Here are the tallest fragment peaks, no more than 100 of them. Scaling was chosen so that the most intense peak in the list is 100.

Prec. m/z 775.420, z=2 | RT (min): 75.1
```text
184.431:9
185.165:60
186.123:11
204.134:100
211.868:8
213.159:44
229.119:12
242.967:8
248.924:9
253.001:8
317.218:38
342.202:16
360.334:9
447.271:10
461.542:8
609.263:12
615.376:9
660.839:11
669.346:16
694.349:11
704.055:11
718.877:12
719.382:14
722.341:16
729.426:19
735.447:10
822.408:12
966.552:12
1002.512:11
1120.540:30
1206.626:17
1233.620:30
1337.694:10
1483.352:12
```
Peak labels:
  204.134 y2
  317.218 y3
  615.376 y6
  729.426 y7
  669.346 y13^2
  718.877 y14^2
  213.159 b2
  342.202 b3
  722.341 b7
  1120.540 b11
  1233.620 b12
  186.123 y2-H2O
  185.165 a2
  694.349 a7
  229.119 VE internal
  719.382 y14^2 13C
Peptide candidates:
#1 IVEAGDHVNQGLIGK	99%
Formula: C67H112N20O22 | Intensity explained: 70% | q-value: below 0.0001 | Measured neutral mass: 1548.825 Da | Order not shown by the fragments: A4-H7, Q10-G11, G14-K15

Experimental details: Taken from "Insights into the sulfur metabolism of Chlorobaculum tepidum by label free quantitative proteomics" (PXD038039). The sample was obtained from Chlorobaculum tepidum TLS. The sample: material: whole cell lysate; time: 40 hours post incubation. Protease: trypsin. The data were collected using HCD fragmentation.